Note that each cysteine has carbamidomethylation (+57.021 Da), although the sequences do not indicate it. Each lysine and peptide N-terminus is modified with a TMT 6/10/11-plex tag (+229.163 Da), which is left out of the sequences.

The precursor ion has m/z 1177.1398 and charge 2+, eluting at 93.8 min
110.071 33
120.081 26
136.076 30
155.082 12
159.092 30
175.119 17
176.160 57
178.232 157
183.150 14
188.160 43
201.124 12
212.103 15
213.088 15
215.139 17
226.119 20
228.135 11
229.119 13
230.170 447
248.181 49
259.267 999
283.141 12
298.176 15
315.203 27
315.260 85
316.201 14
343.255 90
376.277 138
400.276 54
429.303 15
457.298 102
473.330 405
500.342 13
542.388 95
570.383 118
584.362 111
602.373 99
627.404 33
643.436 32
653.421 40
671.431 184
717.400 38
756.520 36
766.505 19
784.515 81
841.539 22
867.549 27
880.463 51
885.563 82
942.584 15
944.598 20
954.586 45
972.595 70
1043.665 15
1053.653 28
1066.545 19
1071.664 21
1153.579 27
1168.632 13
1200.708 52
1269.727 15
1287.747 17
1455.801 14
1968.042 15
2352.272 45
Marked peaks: 136.076 imm. Y; 159.092 imm. W; 201.124 internal-VE-CO; 215.139 internal-LT; 228.135 internal-GGL; 229.119 internal-VE; 230.170 intact tag; 315.260 a1; 343.255 b1; 376.277 y1; 400.276 b2; 429.303 a3; 457.298 b3; 473.330 y2; 542.388 a4; 570.383 b4; 584.362 y3-H2O; 602.373 y3; 643.436 a5; 653.421 b5-H2O; 671.431 b5; 717.400 y4; 756.520 a6; 766.505 b6-H2O; 784.515 b6; 867.549 b7-H2O; 880.463 y5; 885.563 b7; 944.598 a8; 954.586 b8-H2O; 972.595 b8; 1043.665 a9; 1053.653 b9-H2O; 1066.545 y6; 1071.664 b9; 1153.579 y7; 1168.632 precursor-NH3^2; 1200.708 b10; 1269.727 b11-H2O; 1287.747 b11; 1455.801 b12-H2O
Rank 1: LGGLTITSVESWYDEPK - 99%
Modified residues: only the fixed ones
Chemical formula: C102[13C]8H171N21[15N]2O33
Monoisotopic mass: 2352.2619 Da
Precursor mass error: +1.3 ppm
Matched intensity: 63%
Source protein: Coproporphyrin III ferrochelatase (cpfC, P32396)
Protein positions: 136-152
Precursor neutral mass: 2352.265 Da
Order not shown by the fragments: none

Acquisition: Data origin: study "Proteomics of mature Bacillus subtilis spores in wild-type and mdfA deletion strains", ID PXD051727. The sample was sourced from Bacillus subtilis PY79. Experimental condition: strain: PY79; material: mature spores; extract: high pH reversed-phase peptide fraction; fraction: 4. Protein digestion was performed with trypsin. What were the spectra measured on? Orbitrap Fusion.